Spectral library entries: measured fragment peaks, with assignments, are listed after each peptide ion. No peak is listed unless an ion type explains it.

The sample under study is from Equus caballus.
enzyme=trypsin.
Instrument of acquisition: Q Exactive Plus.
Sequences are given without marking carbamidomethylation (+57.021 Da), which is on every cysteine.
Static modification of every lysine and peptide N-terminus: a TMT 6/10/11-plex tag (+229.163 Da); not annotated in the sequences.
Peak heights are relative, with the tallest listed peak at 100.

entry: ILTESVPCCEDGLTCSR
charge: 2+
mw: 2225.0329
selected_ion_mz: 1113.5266
peakList:
  175.119: 15  # y1
  230.170: 100  # cleaved tag
  315.258: 26  # a1
  343.253: 64  # b1
  456.337: 21  # b2
  557.387: 14  # b3
  686.421: 22  # b4
  693.332: 83  # y6
  755.442: 9  # b5-H2O
  773.458: 41  # b5
  808.353: 11  # y7
  854.511: 20  # b6-H2O
  872.519: 35  # b6
  1354.513: 46  # y11
  1533.709: 13  # b11
  1883.801: 14  # y16
Estimated confidence: very strong